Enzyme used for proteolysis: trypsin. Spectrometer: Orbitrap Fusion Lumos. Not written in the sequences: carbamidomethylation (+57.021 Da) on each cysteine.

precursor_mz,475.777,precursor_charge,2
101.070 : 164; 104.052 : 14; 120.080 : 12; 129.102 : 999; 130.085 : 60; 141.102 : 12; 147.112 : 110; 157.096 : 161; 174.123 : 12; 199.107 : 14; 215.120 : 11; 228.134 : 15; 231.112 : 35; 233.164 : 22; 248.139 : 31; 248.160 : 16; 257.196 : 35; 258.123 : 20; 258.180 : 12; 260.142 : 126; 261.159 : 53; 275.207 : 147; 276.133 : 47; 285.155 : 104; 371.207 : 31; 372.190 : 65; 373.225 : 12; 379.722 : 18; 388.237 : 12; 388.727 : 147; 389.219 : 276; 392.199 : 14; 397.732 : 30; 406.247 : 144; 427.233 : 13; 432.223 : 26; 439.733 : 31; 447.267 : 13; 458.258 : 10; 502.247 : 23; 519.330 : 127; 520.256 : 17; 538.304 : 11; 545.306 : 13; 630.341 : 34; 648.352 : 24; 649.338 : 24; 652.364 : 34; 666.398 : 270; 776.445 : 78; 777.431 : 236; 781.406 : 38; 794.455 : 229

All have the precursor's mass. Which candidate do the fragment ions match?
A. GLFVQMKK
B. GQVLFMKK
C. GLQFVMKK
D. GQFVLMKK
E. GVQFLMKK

E, i.e. GVQFLMKK. For the b and y ions, the match counts are 5 for A, 7 for B, 5 for C, 7 for D and 12 for E.

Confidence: 99%
Peak annotations:
| m/z | ion |
|---|---|
| 101.07 | Imm-Q |
| 104.05 | Imm-M |
| 120.08 | Imm-F |
| 129.10 | a2 |
| 130.09 | y1-NH3 |
| 147.11 | y1 |
| 157.10 | b2 |
| 228.13 | internal VQ |
| 233.16 | internal FL-CO |
| 248.14 | internal QF-CO |
| 257.20 | y2-H2O |
| 258.18 | y2-NH3 |
| 260.14 | internal MK |
| 261.16 | internal FL |
| 275.21 | y2 |
| 276.13 | internal QF |
| 285.16 | b3 |
| 373.23 | internal LMK |
| 388.24 | y3-H2O |
| 389.22 | y3-NH3 |
| 392.20 | internal FLM |
| 397.73 | y6++ |
| 406.25 | y3 |
| 432.22 | b4 |
| 447.27 | y7++ |
| 519.33 | y4 |
| 520.26 | internal QFLM |
| 545.31 | b5 |
| 666.40 | y5 |
| 777.43 | y6-NH3 |
| 794.46 | y6 |